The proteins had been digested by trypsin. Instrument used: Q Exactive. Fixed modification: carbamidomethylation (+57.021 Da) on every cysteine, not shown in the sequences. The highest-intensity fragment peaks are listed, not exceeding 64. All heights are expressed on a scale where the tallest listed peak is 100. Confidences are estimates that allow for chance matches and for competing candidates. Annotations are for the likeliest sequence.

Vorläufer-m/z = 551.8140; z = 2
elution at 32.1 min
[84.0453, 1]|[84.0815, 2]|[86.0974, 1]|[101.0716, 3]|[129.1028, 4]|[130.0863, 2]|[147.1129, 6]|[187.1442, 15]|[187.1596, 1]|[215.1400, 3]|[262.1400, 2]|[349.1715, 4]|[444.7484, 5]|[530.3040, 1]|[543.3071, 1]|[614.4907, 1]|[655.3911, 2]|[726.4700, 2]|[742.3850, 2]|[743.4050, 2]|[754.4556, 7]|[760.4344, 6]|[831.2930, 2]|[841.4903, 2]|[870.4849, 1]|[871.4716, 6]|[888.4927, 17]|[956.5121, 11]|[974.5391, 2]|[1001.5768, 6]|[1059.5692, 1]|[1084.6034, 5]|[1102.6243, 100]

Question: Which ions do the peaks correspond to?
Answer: 147.11 = y1 +K, 262.14 = y2 +D, 349.17 = y3 +S, 760.43 = y7, 888.49 = y8 +Q, 444.75 = y8^2+, 1001.58 = y9 +L, 215.14 = b2 +TL, 655.39 = b6, 754.46 = b7 +V, 841.49 = b8 +S, 956.51 = b9 +D, 129.10 = y1-H2O, 130.09 = y1-NH3, 743.41 = y7-NH3, 870.48 = y8-H2O, 871.47 = y8-NH3, 187.14 = a2, 543.31 = precursor-NH3^2+, 1102.62 = precursor, 84.05 = Imm-Q-NH3, 84.08 = Imm-K-NH3, 86.10 = Imm-L/I, 101.07 = Imm-Q

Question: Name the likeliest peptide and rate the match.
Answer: TLQGRVVSDK (confidence 0.99)

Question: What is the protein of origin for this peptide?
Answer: Small ribosomal subunit protein uS17 (rpsQ, P66451, Salmonella typhimurium), residues 7 to 16 (other genes whose proteins hold it: 1).

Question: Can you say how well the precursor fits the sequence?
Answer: Error in ppm: -0.7 (calculated m/z 551.8144).

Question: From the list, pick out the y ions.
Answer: y1, y2, y3, y7, y8 and y9.

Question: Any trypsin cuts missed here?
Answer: 1 in total, after R5.